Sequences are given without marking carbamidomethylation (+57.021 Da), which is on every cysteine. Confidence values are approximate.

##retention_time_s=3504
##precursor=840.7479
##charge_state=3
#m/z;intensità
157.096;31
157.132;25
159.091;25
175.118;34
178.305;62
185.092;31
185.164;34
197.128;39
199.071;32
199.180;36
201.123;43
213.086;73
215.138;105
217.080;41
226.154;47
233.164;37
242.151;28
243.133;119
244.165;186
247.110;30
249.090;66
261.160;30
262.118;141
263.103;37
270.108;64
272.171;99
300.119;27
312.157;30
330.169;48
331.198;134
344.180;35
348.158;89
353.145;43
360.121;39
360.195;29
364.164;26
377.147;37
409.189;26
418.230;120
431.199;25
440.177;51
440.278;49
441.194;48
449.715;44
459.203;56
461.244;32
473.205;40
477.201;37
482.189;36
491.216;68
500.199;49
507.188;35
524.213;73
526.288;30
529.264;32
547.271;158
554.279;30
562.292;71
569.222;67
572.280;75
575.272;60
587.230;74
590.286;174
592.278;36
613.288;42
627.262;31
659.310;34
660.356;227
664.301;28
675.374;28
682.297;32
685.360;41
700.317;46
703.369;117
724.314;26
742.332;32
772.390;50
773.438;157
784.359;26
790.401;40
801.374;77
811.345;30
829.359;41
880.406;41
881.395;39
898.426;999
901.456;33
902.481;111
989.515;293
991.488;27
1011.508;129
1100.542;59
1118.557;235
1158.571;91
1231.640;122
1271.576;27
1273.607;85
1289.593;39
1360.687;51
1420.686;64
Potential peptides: {"LETM[+15.9949]VISPDGTELDSEIIETSPK": "99%"}
Formula: C107H178N24O43S
Calculated monoisotopic mass: 2519.2200 Da
Mass error: +0.7 ppm
Bond coverage: 11 of 22
Neutral mass: 2519.222 Da
Order taken from the database: L1-E2, P8-T11, D14-T20, P22-K23
Ion assignments: y10 at 1118.56, y2 at 244.17, b5 at 590.29, y3 at 331.20, y11 at 1231.64, b2 at 243.13, b6 at 703.37, a2 at 215.14, int TM[+15.9949]V at 348.16, b5-H2O at 572.28, a5 at 562.29, b4 at 491.22, int PDG at 270.11, y10-H2O at 1100.54, y12 at 1360.69, b7-H2O at 772.39, int PDGTE at 500.20, int SEI at 330.17, y2-H2O at 226.15, b6-H2O at 685.36, b7 at 790.40, b4-H2O at 473.21, b12 at 1289.59, int ETM[+15.9949]V at 477.20, b3 at 344.18, int TM[+15.9949]VI at 461.24, y3-H2O²⁺ at 157.10, b5-CH4SO at 526.29, int SEI-H2O at 312.16, int M[+15.9949]VI at 360.20, a6 at 675.37, int SPD at 300.12, b12-H2O at 1271.58

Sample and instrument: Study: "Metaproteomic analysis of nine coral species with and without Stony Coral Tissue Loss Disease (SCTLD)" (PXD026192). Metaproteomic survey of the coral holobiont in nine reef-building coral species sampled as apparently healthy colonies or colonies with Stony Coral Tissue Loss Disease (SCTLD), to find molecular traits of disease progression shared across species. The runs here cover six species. Experimental condition: organism: Meandrina meandrites; material: coral nubbin (tissue with skeleton). Digestion enzyme: trypsin. Measured on Orbitrap Fusion Lumos.